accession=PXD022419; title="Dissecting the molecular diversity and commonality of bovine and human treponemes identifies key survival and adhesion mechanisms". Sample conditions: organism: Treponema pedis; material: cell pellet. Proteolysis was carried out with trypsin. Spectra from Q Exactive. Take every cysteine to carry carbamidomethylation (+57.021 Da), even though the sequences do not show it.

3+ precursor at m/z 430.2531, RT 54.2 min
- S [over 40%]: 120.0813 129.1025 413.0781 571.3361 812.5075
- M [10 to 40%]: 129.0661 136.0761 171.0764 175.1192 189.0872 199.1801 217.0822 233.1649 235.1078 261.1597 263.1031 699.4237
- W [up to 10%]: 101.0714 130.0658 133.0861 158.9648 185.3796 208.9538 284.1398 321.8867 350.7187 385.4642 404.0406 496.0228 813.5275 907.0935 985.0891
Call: TDFLIKPWLR
Reliability: very strong, 99%
Modifications: none
Molecular formula: C63H97N15O14
Calculated monoisotopic mass: 1287.7339 Da
Backbone bonds with an ion: 4 of 9
Precursor neutral mass: 1287.737 Da
Stretches of unproven order: T1-D2, F3-L4, I5-K6, P7-L9
What each peak is: [(120.0813, "imm. F"), (571.3361, "y4"), (812.5075, "y6"), (233.1649, "internal FL-CO"), (175.1192, "y1"), (235.1078, "internal DF-CO"), (217.0822, "b2"), (189.0872, "a2"), (263.1031, "internal DF"), (261.1597, "internal FL"), (284.1398, "internal PW")]